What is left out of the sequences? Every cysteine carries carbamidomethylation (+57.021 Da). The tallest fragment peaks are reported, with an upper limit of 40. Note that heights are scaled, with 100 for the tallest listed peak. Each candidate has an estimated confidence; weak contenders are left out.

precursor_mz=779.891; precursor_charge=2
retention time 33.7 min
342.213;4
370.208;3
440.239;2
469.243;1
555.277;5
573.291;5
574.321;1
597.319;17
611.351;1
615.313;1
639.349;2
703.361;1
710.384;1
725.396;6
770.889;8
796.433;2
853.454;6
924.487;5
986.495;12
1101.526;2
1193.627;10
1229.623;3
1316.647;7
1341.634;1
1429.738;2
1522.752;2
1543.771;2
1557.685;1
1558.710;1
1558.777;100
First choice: Q[Deamidated]LSKDPWENIEAK (prob. 99%)
Modified residues: deamidation on Q1
Explained intensity: 70%
Bond coverage: 8 of 12
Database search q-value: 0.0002
Protein: Small ribosomal subunit protein bS1 (D1631_12990, A0A3M7L991)
Species: Chryseobacterium nematophagum
Neutral mass: 1557.767 Da
Labelled peaks: 555.28 (b5-H2O), 573.29 (b5), 574.32 (y5), 615.31 (y10^2), 703.36 (y6), 770.89 (parent-H2O^2), 986.50 (y8), 1101.53 (y9), 1229.62 (y10), 1316.65 (y11), 1341.63 (b11), 1429.74 (y12), 1558.78 (parent)

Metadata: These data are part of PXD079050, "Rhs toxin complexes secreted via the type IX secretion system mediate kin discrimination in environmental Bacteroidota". Sample origin: Chryseobacterium nematophagum. Experimental condition: material: culture supernatant (secreted proteins); time: overnight culture; extract: TCA precipitation. The peptides result from digestion with trypsin. Spectra from timsTOF HT.